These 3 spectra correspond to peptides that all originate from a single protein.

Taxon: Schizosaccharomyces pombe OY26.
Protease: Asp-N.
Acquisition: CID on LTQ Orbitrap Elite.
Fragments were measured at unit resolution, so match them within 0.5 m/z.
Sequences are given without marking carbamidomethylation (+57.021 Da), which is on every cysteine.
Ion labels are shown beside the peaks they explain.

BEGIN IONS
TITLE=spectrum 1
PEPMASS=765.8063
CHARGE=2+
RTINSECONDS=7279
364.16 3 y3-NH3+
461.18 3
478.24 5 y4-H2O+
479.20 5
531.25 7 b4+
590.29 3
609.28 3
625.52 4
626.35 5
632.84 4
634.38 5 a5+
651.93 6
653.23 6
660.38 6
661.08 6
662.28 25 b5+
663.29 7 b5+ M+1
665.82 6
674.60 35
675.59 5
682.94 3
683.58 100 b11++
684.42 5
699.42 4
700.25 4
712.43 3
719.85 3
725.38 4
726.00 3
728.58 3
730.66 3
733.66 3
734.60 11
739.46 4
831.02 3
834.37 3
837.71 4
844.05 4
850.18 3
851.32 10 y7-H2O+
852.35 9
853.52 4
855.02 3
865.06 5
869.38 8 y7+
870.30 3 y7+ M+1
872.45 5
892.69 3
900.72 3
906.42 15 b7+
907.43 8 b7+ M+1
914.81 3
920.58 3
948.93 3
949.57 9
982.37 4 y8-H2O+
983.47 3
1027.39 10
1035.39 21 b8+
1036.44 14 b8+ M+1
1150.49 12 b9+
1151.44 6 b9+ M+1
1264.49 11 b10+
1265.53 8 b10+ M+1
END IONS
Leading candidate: DFMHMPFEDNTF, 0.99

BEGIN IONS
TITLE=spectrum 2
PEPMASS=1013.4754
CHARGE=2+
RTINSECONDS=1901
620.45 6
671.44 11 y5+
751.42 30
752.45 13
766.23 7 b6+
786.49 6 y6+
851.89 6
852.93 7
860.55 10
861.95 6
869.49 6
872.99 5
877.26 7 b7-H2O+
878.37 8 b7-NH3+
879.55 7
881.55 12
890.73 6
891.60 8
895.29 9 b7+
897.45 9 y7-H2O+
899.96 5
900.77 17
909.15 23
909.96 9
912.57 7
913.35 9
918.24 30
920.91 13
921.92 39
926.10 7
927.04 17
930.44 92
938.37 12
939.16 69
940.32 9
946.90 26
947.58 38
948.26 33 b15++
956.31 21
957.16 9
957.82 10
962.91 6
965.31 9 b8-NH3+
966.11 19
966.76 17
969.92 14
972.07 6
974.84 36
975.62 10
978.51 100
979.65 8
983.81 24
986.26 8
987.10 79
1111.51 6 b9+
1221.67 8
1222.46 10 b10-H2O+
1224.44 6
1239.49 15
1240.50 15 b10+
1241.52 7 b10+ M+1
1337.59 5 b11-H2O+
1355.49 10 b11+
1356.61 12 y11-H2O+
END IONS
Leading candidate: DRNHENESEEDRARRI, 0.99

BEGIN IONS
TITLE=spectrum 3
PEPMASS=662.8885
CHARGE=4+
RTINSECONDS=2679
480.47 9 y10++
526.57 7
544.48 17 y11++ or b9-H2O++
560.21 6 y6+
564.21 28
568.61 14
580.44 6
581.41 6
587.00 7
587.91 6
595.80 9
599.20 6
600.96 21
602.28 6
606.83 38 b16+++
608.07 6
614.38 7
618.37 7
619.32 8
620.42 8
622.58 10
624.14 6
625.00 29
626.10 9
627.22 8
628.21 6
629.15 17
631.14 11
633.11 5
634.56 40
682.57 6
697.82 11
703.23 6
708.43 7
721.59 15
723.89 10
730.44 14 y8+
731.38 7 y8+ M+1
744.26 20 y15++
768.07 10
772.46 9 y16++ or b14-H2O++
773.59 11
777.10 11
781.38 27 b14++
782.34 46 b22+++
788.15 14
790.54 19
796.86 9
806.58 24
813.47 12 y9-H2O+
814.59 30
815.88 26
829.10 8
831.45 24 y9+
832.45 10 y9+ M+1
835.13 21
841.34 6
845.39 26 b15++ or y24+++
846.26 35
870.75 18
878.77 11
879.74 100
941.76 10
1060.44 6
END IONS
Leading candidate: DQVLSRRLHGKAAEKKTGLAAIASK, 0.99

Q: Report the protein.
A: Sterol 24-C-methyltransferase erg6 (erg6, O14321).

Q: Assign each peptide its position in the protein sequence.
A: DQVLSRRLHGKAAEKKTGLAAIASK (12-36), DRNHENESEEDRARRI (53-68), DFMHMPFEDNTF (182-193).

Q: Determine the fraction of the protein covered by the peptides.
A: That is 53 of 378 residues, so 14%.